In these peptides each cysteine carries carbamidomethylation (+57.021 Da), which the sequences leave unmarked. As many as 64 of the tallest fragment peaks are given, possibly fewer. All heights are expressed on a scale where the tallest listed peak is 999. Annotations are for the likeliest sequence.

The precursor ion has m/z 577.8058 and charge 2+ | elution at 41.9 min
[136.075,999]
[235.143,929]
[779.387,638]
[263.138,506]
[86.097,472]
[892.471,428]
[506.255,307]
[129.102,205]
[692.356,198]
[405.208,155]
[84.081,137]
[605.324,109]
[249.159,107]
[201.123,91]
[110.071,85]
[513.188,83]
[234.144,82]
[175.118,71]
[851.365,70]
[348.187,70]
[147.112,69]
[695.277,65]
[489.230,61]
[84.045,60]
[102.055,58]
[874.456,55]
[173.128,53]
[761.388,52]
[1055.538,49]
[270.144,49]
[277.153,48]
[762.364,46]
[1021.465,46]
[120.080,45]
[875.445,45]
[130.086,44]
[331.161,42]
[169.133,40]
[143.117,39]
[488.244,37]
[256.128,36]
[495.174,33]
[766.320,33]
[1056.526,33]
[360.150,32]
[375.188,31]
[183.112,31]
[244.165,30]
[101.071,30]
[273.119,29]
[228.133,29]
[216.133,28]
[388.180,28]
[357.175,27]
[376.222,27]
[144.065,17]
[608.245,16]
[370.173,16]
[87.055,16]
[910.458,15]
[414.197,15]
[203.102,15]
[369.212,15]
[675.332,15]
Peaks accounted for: y1 +K = 147.112 | y2 +S = 234.144 | y3 +N = 348.187 | y4 +G = 405.208 | y5 +T = 506.255 | y6 +V = 605.324 | y7 +S = 692.356 | y8 +S = 779.387 | y9 +I = 892.471 | y10 +Y = 1055.538 | b2 +VY = 263.138 | b3 +I = 376.222 | y1-18 = 129.102 | y1-17 = 130.086 | y2-18 = 216.133 | y3-17 = 331.161 | y4-17 = 388.180 | y5-18 = 488.244 | y5-17 = 489.230 | y7-17 = 675.332 | y8-17 = 762.364 | y9-18 = 874.456 | y9-17 = 875.445 | a2 = 235.143 | internal-IS-28 = 173.128 | internal-IS-18 = 183.112 | internal-IS = 201.123 | internal-YI-28 = 249.159 | internal-TGN = 273.119 | internal-YI = 277.153 | internal-TGNS = 360.150 | internal-SSVT = 375.188 | immonium K-17 = 84.081 | immonium L/I = 86.097 | immonium N = 87.055 | immonium Y = 136.075
Peptide call: VYISSVTGNSK [very high]
Mass error: -0.7 ppm
Intensity explained: 85%
Cleavages seen: 10 of 10
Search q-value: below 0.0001
Taxon: Mytilus edulis
Measured neutral mass: 1153.597 Da

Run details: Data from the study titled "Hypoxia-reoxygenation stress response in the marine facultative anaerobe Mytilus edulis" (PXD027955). Source species: Mytilus edulis. Recorded for this sample: material: digestive gland mitochondria; extract: phosphoprotein enrichment; treatment: normoxic control. The enzyme used for digestion was trypsin. Spectra from Q Exactive.